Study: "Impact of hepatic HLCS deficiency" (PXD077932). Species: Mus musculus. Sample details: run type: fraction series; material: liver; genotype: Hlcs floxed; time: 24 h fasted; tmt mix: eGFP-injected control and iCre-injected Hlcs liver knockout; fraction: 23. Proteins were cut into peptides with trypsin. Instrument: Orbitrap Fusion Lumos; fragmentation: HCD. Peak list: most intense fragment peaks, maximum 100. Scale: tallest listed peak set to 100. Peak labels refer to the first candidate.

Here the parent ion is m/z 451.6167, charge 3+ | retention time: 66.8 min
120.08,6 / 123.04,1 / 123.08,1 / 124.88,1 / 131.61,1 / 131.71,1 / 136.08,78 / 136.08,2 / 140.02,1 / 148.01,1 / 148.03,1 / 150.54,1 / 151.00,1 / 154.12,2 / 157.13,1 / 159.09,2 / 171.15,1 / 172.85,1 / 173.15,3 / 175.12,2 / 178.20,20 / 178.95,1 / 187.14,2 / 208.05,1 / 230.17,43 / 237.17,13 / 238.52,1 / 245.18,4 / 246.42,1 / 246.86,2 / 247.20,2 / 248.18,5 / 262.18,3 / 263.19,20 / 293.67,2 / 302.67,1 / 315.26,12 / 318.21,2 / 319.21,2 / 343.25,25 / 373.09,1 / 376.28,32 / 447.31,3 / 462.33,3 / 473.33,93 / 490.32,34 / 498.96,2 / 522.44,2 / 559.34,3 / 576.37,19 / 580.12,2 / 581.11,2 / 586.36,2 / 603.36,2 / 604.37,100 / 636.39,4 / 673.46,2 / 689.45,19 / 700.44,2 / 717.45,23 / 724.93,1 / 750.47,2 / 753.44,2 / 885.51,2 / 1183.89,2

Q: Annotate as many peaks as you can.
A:
376.28 y1
473.33 y2
237.17 y2^2+
636.39 y3
343.25 b1
490.32 b2
604.37 b3
717.45 b4
586.36 b3-H2O
315.26 a1
462.33 a2
576.37 a3
689.45 a4
120.08 imm. F
136.08 imm. Y
230.17 whole tag

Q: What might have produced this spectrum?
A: (+229.16)-IFNLYPK(+229.16)
Confidence: very likely

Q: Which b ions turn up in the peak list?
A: b1, b2, b3 and b4.

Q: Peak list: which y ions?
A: y1, y2 and y3.

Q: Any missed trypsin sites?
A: Missed cleavages: none.

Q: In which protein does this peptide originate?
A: Dihydropyrimidinase (Dpys, Q9EQF5), residues 385 to 391.